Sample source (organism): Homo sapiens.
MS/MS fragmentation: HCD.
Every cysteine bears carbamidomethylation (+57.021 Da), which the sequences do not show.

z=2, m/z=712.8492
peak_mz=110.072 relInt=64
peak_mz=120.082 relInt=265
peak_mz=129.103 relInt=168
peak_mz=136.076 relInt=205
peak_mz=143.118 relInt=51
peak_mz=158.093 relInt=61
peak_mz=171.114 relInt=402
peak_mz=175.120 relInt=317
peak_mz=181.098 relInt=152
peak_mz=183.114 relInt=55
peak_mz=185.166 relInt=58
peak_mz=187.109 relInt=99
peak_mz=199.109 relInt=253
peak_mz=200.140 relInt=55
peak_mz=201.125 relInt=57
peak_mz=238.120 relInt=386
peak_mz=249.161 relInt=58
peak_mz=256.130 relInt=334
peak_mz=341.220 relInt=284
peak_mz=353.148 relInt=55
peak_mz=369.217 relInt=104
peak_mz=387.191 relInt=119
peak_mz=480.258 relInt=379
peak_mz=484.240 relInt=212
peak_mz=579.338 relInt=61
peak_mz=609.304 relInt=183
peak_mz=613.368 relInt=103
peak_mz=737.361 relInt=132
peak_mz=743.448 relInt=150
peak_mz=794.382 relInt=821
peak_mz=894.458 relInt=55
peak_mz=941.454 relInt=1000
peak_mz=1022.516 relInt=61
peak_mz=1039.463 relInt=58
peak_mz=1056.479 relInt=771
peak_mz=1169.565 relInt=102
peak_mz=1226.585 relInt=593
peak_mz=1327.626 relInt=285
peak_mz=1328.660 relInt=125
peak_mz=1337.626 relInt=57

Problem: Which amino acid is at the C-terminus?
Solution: Arginine, R.

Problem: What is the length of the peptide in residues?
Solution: It has 13 residues.

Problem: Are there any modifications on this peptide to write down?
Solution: None to report.

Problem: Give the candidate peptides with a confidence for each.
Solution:
  PTGLDFGQEGFTR (very strong)

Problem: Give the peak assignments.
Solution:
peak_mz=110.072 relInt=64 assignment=n/a
peak_mz=120.082 relInt=265 assignment=F immonium
peak_mz=129.103 relInt=168 assignment=n/a
peak_mz=136.076 relInt=205 assignment=n/a
peak_mz=143.118 relInt=51 assignment=n/a
peak_mz=158.093 relInt=61 assignment=y1-NH3
peak_mz=171.114 relInt=402 assignment=a2
peak_mz=175.120 relInt=317 assignment=y1
peak_mz=181.098 relInt=152 assignment=b2-H2O
peak_mz=183.114 relInt=55 assignment=n/a
peak_mz=185.166 relInt=58 assignment=n/a
peak_mz=187.109 relInt=99 assignment=n/a
peak_mz=199.109 relInt=253 assignment=b2
peak_mz=200.140 relInt=55 assignment=n/a
peak_mz=201.125 relInt=57 assignment=n/a
peak_mz=238.120 relInt=386 assignment=b3-H2O
peak_mz=249.161 relInt=58 assignment=n/a
peak_mz=256.130 relInt=334 assignment=b3
peak_mz=341.220 relInt=284 assignment=a4
peak_mz=353.148 relInt=55 assignment=n/a
peak_mz=369.217 relInt=104 assignment=b4
peak_mz=387.191 relInt=119 assignment=internal TGLD
peak_mz=480.258 relInt=379 assignment=y4
peak_mz=484.240 relInt=212 assignment=b5
peak_mz=579.338 relInt=61 assignment=n/a
peak_mz=609.304 relInt=183 assignment=y5
peak_mz=613.368 relInt=103 assignment=n/a
peak_mz=737.361 relInt=132 assignment=y6
peak_mz=743.448 relInt=150 assignment=n/a
peak_mz=794.382 relInt=821 assignment=y7
peak_mz=894.458 relInt=55 assignment=n/a
peak_mz=941.454 relInt=1000 assignment=y8
peak_mz=1022.516 relInt=61 assignment=n/a
peak_mz=1039.463 relInt=58 assignment=n/a
peak_mz=1056.479 relInt=771 assignment=y9
peak_mz=1169.565 relInt=102 assignment=y10
peak_mz=1226.585 relInt=593 assignment=y11
peak_mz=1327.626 relInt=285 assignment=y12
peak_mz=1328.660 relInt=125 assignment=n/a
peak_mz=1337.626 relInt=57 assignment=n/a

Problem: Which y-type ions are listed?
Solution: y1, y4, y5, y6, y7, y8, y9, y10, y11 and y12.